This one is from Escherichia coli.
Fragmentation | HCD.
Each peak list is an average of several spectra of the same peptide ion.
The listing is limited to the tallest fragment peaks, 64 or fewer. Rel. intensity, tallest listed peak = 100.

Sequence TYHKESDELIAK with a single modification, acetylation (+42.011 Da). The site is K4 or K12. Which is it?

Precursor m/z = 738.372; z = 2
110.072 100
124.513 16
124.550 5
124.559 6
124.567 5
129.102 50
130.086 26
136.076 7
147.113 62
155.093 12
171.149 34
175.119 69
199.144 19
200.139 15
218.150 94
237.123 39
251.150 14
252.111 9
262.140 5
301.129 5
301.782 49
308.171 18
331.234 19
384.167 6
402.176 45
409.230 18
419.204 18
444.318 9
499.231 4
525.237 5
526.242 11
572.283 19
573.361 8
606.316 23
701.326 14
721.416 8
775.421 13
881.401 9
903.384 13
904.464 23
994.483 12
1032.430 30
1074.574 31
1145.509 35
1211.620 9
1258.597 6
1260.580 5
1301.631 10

Putting the modification on K4 matches y1 at 147.113, y2 at 218.150 and b9 at 1145.509; putting it on K12 does not. TYHK(ac)ESDELIAK, with K4 as the site.

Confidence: 99%
Fragment assignments: 110.072 Imm-H | 129.102 y1-H2O | 130.086 y1-NH3 | 136.076 Imm-Y | 147.113 y1 | 200.139 y2-H2O | 218.150 y2 | 237.123 a2 | 301.129 internal YH | 308.171 internal HK(ac) | 331.234 y3 | 384.167 b3-H2O | 402.176 b3 | 444.318 y4 | 572.283 b4 | 573.361 y5 | 606.316 y10++ | 701.326 b5 | 775.421 y7 | 903.384 b7 | 904.464 y8 | 1032.430 b8 | 1074.574 y9 | 1145.509 b9 | 1211.620 y10 | 1258.597 b10